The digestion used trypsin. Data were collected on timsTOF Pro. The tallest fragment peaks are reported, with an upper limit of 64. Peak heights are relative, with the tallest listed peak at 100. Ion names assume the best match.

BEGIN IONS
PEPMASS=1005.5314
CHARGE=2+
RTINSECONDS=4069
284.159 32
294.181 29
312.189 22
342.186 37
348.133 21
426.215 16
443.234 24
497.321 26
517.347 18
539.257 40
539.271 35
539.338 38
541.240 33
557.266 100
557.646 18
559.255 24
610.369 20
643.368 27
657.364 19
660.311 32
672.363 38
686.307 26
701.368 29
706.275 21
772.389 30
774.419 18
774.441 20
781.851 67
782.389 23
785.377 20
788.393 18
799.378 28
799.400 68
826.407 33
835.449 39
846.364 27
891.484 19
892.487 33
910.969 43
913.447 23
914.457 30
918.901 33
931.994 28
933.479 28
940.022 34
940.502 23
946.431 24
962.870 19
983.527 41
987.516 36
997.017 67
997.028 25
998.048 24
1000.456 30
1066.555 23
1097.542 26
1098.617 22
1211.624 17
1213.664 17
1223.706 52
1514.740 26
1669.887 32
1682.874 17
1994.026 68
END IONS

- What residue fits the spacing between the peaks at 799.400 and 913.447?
  gap=114.047; residue=asparagine (N); residue mass=114.043

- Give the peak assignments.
  y5 610.369
y15++ 891.484
b3 +MPL 342.186
b4 +T 443.234
b7 +NLE 799.400
b8 +N 913.447
b13 1514.740
y8-NH3 983.527
b5-H2O 539.271
parent-NH3++ 997.017
internal-PQVYNV 701.368

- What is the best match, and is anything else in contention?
  1. MPLTNLENPQVYNVIHK, probability 0.99